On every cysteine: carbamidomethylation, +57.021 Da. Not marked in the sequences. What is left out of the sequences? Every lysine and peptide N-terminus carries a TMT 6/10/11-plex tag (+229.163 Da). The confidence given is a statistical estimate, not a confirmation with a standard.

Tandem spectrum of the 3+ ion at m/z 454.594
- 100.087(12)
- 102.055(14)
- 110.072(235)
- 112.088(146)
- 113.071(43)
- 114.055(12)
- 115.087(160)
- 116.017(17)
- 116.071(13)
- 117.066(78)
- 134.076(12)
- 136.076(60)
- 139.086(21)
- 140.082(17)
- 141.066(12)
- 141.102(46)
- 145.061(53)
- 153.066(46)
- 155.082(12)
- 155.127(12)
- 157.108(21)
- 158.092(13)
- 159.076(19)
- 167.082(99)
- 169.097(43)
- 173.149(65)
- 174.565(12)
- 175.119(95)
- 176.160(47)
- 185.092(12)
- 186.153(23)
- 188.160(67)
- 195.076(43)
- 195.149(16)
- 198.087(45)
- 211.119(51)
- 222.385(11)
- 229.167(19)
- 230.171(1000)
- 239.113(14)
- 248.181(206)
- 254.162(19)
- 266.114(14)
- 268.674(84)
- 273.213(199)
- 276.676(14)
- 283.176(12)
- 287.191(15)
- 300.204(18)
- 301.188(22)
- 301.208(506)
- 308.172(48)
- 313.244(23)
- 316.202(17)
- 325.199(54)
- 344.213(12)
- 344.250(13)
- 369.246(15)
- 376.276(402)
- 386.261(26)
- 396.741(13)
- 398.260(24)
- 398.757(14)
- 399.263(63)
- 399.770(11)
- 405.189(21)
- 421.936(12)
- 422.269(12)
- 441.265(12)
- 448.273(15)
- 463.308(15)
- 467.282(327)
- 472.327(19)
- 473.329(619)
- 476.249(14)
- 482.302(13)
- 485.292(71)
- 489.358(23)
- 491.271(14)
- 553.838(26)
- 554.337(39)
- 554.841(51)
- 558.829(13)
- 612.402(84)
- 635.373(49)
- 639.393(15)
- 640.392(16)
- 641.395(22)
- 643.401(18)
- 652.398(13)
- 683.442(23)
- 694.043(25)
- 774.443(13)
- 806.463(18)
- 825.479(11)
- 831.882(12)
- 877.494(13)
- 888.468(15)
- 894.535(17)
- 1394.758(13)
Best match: AS(ph)PRAPPK
ID confidence: very likely
Competing matches: APS(ph)RAPPK (long shot)
Chemical formula: C52[13C]8H103N14[15N]2O17P; Calculated monoisotopic mass: 1360.7634 Da; Matched intensity: 54%; Observed mass: 1360.760 Da; Order not shown by the fragments: S2-P3, R4-P6
Peak assignments under the best match: 112.088 [immonium R-NH3] | 230.171 [whole tag] | 273.213 [a1] | 301.208 [b1] | 325.199 [int PRA] | 376.276 [y1] | 399.263 [y5++] | 399.770 [y5++ 13C] | 421.936 [precursor-H3PO4+++] | 422.269 [precursor-H3PO4+++ 13C] | 467.282 [b3-H3PO4] | 473.329 [y2] | 482.302 [y7-H3PO4++]

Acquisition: Sample: Homo sapiens. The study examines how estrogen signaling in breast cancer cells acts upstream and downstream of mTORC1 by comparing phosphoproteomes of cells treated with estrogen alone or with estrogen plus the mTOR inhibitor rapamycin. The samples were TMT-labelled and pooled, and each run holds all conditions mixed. Sample conditions: strain: MCF-7; material: cells; mixed conditions: estrogen; estrogen plus rapamycin. The instrument in this experiment was Q Exactive.